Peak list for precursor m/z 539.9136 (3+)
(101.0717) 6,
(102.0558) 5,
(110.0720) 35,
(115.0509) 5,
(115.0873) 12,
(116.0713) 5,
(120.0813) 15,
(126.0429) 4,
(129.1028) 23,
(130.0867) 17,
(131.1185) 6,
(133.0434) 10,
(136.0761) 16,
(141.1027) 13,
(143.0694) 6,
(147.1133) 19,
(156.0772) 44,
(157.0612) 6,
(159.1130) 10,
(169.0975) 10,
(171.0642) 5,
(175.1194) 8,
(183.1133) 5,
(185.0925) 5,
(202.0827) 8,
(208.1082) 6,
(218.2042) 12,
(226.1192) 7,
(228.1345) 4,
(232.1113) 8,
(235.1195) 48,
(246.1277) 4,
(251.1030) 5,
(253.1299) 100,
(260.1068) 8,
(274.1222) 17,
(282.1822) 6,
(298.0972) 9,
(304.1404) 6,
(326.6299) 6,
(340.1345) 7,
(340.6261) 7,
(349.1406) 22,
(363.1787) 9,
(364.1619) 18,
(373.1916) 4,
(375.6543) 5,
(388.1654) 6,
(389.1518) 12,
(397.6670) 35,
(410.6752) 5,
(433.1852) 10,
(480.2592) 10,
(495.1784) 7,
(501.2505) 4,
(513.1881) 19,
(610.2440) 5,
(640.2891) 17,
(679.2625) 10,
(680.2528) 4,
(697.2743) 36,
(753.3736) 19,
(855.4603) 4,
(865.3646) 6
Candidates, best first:
1. SPHC[Carbamidomethyl]TNPALC[Carbamidomethyl]VQPH (confidence 0.99)
Theoretical neutral mass: 1616.7188 Da | Explained intensity: 73% | Bonds covered: 8 of 13 | Protein match: Nuclear factor 1 B-type (NFIB, O00712) | Location: 154-167 | Observed mass: 1616.719 Da | Termini: one end was not made by the enzyme | Order not fixed by the main ion series: S1-P2, H3-N6, V11-Q12
Peaks accounted for:
Imm-Q	101.0717
Imm-H	110.0720
Imm-C(cam)	133.0434
PA-CO internal	141.1027
y1	156.0772
PA internal	169.0975
b2	185.0925
QP internal	226.1192
VQ internal	228.1345
C[Carbamidomethyl]V-CO internal	232.1113
y2-H2O	235.1195
LC[Carbamidomethyl]-CO internal	246.1277
y2	253.1299
C[Carbamidomethyl]V internal	260.1068
LC[Carbamidomethyl] internal	274.1222
PAL internal	282.1822
HC[Carbamidomethyl] internal	298.0972
b3-H2O	304.1404
b6-H2O^2+	340.1345
b6-NH3^2+	340.6261
b6^2+	349.1406
y3-H2O	363.1787
y3-NH3	364.1619
LC[Carbamidomethyl]V internal	373.1916
C[Carbamidomethyl]VQ internal	388.1654
b7-NH3^2+	389.1518
b7^2+	397.6670
b8^2+	433.1852
y4	480.2592
LC[Carbamidomethyl]VQ internal	501.2505
HC[Carbamidomethyl]TN internal	513.1881
PHC[Carbamidomethyl]TN internal	610.2440
y5	640.2891
b6-H2O	679.2625
b6-NH3	680.2528
b6	697.2743
y6	753.3736
b8	865.3646

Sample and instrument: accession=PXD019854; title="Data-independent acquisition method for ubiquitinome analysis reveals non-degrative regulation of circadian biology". The sample comes from Homo sapiens. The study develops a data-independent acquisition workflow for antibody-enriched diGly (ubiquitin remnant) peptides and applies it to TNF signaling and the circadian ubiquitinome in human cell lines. Lysis in SDC buffer, reduction/alkylation, trypsin/LysC digestion; basic reversed-phase fractionation into 96 fractions concatenated into pools; K-ε-GG antibody diGly enrichment; nanoLC (50 cm C18) on Q Exactive HF-X, DDA Top12 HCD for library. Experimental condition: strain: U2OS; material: cells; treatment: MG132 (proteasome inhibitor); dose: 10 µM; time: 4 h; medium: DMEM with 10% fetal bovine serum; extract: diGly (K-ε-GG) antibody enrichment; fraction: pool P1. Proteolysis: trypsin. Which fragmentation method? HCD.